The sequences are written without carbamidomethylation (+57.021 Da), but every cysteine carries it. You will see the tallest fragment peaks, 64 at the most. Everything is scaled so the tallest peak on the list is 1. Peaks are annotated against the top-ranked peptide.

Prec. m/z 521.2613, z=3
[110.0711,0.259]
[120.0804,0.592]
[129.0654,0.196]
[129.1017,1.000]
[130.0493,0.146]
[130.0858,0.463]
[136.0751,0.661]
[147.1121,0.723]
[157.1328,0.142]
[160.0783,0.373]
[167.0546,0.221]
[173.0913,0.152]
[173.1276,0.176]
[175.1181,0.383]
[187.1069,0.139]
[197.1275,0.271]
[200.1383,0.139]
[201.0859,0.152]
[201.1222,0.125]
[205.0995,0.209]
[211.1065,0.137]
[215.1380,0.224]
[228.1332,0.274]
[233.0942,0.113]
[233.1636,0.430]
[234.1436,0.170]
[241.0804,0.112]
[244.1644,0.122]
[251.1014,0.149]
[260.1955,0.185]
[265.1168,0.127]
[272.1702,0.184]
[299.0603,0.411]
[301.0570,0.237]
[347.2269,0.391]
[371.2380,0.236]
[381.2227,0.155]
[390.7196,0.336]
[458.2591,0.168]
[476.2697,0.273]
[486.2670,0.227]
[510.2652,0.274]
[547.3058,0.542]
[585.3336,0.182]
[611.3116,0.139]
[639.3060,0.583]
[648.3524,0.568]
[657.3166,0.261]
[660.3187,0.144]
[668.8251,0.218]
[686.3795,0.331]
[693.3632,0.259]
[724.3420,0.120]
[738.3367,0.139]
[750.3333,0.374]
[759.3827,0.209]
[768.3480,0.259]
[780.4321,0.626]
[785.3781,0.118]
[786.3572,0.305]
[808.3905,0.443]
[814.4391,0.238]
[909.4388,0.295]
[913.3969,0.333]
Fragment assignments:
129.10  y(1)-H2O+
147.11  y(1)+
639.31  b(5)-H2O+
648.35  y(6)+
547.31  y(5)+
130.09  y(1)-NH3+
347.23  y(3)+
786.36  b(6)+
510.27  b(4)-H2O+
476.27  y(4)+
657.32  b(5)+
768.35  b(6)-H2O+
371.24  a(3)+
215.14  a(2)+
759.38  y(7)-NH3+
260.20  y(2)+
458.26  y(4)-H2O+
381.22  b(3)-H2O+
660.32  y(11)++
Proposed sequence: ELREEEQTAESIK
Probability: 0.99
Modified residues: none | Formula: C64H108N18O27 | Monoisotopic mass: 1560.7631 Da | Matched intensity: 38% | Species: Sparus aurata | Precursor neutral mass: 1560.762 Da | Residues whose order the peaks leave open: E1-L2, R3-E5

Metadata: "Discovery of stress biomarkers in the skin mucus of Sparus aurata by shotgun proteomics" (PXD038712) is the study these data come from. The sample was taken from Sparus aurata. Recorded for this sample: material: skin mucus; treatment: hypoxia. Peptides were generated by digestion with trypsin. The experiment used Q Exactive as its mass spectrometer.